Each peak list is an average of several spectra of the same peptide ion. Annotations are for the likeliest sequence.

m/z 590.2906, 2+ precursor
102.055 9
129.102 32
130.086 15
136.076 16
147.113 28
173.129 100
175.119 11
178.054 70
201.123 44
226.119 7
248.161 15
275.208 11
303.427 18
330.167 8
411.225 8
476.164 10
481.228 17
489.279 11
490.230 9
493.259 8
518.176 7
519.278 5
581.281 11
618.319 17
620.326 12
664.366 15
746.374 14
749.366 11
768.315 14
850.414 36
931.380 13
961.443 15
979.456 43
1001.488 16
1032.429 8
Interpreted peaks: 102.055 imm E | 129.102 y1-H2O | 130.086 y1-NH3 | 147.113 y1 | 173.129 a2 | 201.123 b2 | 275.208 y2 | 330.167 b3 | 481.228 y8-H2O++ | 490.230 y8++ | 519.278 y4 | 581.281 precursor-H2O++ | 620.326 y5 | 749.366 y6 | 850.414 y7 | 961.443 y8-H2O | 979.456 y8
Suggested sequence: SLETETDEKK, probability 99%
Matched intensity: 59%; Cleavages seen: 7 of 9; Residues the ladder does not order: S1-L2, D7-E8

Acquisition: Source organism: Escherichia coli. The technique used to fragment the peptides was HCD.